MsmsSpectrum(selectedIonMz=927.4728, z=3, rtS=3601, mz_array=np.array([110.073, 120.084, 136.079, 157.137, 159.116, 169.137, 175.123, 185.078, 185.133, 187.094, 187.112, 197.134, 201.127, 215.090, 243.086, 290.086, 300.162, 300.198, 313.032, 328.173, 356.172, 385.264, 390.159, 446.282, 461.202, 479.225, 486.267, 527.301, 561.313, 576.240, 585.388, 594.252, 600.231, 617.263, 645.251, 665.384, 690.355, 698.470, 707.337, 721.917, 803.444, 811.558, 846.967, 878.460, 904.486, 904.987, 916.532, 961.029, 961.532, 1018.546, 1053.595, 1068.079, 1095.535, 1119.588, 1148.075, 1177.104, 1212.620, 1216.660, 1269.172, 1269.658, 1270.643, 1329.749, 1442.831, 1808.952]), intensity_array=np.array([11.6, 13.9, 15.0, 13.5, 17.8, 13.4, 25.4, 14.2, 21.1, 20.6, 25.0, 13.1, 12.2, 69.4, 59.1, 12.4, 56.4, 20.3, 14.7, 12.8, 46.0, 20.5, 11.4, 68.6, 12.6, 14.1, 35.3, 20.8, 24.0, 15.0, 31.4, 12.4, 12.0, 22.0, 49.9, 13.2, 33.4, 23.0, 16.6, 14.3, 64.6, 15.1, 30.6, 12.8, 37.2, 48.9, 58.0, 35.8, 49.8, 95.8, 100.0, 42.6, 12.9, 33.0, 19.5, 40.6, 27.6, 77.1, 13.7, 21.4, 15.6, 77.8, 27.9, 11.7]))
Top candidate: SVLADC[+57.0215]VDIDSYILYHLLEDSALR
Confidence in the match: uncertain, 60%
Neutral mass: 2779.397 Da
Identified fragments: imm H = 110.07, imm Y = 136.08, a2 = 159.12, y1 = 175.12, b2 = 187.11, b3 = 300.20, y4 = 446.28, b5 = 486.27, y9^2 = 527.30, y5 = 561.31, y6 = 690.36, y12^2 = 721.92, y13^2 = 803.44, y14^2 = 846.97, y15^2 = 904.49, y15^2 13C = 904.99, y8 = 916.53, y16^2 = 961.03, y16^2 13C = 961.53, y17^2 = 1018.55, y9 = 1053.60, y18^2 = 1068.08, y10 = 1216.66, y11 = 1329.75, y12 = 1442.83

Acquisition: Biological source: Homo sapiens. The digestion used trypsin. Spectra were acquired by HCD fragmentation.